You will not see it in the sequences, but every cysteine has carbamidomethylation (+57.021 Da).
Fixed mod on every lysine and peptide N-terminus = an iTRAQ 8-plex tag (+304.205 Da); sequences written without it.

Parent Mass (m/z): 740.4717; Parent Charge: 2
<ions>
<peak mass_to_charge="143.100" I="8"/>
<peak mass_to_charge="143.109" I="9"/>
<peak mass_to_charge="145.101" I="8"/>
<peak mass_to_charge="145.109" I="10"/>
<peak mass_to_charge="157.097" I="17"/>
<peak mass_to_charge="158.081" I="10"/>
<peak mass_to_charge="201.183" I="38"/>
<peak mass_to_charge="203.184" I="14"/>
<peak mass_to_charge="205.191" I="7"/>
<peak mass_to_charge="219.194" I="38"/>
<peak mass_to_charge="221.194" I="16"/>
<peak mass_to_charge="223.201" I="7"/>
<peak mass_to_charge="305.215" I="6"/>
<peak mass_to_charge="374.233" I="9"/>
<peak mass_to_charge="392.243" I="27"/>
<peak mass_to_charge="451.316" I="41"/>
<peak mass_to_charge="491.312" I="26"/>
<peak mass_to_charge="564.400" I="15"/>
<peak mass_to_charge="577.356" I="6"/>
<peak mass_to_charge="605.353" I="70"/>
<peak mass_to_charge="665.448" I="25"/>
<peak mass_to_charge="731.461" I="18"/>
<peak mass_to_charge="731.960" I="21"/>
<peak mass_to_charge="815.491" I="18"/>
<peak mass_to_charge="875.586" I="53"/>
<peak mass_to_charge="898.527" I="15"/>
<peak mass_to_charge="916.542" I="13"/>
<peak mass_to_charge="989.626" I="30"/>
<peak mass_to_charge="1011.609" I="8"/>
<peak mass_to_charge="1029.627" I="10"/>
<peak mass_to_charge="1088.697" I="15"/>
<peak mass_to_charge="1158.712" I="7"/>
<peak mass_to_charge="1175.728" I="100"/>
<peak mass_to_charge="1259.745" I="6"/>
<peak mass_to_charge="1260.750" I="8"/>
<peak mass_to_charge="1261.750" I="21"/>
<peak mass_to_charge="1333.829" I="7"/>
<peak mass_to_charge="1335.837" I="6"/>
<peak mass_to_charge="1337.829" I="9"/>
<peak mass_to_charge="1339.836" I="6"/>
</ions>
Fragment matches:
- intact tag, 305.215
- b1, 392.243
- y1, 451.316
- b2, 491.312
- y2, 564.400
- a3, 577.356
- b3, 605.353
- y3, 665.448
- prec-H2O^2, 731.461
- prec-NH3^2, 731.960
- b5, 815.491
- y5, 875.586
- b6-H2O, 898.527
- b6, 916.542
- y6, 989.626
- b7-H2O, 1011.609
- b7, 1029.627
- y7, 1088.697
Possible identities: {"SVNPLTLK": "near certain"}
Mods: only the fixed ones; Elemental formula: C53[13C]14H118N16[15N]2O18; Calculated monoisotopic mass: 1478.9282 Da; Error: +0.4 ppm; Share of listed intensity explained: 54%; Cleavages seen: 6 of 7; Residues the ladder does not order: P4-L5

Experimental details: The sample analysed here came from Phaeodactylum tricornutum. The sample: material: cells; fraction: fraction 4. The spectra were recorded on LTQ Orbitrap Velos.